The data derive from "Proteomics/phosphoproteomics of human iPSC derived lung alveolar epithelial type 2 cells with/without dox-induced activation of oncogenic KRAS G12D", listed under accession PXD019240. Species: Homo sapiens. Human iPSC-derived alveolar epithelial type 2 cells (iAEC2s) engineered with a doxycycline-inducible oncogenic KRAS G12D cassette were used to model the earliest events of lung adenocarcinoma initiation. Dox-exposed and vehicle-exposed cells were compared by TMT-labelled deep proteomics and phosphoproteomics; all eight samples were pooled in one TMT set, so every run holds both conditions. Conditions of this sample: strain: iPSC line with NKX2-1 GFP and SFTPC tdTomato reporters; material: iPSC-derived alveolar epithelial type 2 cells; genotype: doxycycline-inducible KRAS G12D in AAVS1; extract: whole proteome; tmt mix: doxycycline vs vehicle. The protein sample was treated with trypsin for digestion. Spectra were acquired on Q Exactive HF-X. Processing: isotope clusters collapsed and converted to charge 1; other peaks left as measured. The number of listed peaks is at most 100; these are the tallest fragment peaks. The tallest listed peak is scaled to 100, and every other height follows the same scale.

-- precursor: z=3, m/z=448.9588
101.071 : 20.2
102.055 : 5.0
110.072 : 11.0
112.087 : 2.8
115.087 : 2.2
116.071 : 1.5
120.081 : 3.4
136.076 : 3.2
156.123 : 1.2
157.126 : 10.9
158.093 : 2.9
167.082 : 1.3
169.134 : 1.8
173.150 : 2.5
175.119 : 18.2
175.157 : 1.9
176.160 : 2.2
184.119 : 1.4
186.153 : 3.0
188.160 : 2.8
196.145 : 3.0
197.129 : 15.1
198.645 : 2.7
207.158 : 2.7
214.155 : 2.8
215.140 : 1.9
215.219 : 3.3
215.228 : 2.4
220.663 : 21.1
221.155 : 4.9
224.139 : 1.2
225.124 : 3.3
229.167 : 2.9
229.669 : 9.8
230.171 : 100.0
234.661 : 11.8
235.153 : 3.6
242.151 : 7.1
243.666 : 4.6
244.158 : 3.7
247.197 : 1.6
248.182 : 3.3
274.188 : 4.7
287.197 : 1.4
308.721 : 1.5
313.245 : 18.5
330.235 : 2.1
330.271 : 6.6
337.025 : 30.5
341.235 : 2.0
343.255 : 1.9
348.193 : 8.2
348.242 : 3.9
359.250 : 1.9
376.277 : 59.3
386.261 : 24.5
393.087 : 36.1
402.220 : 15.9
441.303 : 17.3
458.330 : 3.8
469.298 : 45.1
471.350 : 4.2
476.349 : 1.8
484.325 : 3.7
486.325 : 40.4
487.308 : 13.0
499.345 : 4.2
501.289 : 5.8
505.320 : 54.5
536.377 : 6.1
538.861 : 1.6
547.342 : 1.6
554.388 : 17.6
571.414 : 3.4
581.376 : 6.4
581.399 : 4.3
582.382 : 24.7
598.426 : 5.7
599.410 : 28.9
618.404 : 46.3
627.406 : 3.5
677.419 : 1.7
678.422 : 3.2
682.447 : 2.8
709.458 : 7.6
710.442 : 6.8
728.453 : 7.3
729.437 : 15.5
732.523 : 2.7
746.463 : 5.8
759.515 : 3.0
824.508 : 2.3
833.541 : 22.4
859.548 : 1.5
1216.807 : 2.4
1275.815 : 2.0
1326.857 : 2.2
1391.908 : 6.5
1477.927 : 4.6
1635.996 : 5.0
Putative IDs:
#1 QK[+229.1629]LQLEK[+229.1629] - 99%
Mods: a TMT 6/10/11-plex tag on K2 and a TMT 6/10/11-plex tag on K7; Matched intensity: 55%; Order taken from the database: none
Assigned peaks:
230.171: cleaved tag
376.277: y1
505.320: y2
618.404: y3
469.298: b2-NH3
486.325: b2
599.410: b3
582.382: b3-NH3
101.071: a1
729.437: y4-NH3
487.308: y2-H2O
234.661: b2-H2O++
709.458: b4-H2O
728.453: y4-H2O
242.151: int(LQ)
710.442: b4-NH3
746.463: y4
102.055: E immonium
243.666: b2++
581.399: b3-H2O
471.350: int(K[+229.1629]L)
458.330: a2
244.158: y2-H2O++
235.153: b2-NH3++
571.414: a3
214.155: int(LQ-CO)
1216.807: y6
359.250: y1-NH3
859.548: y5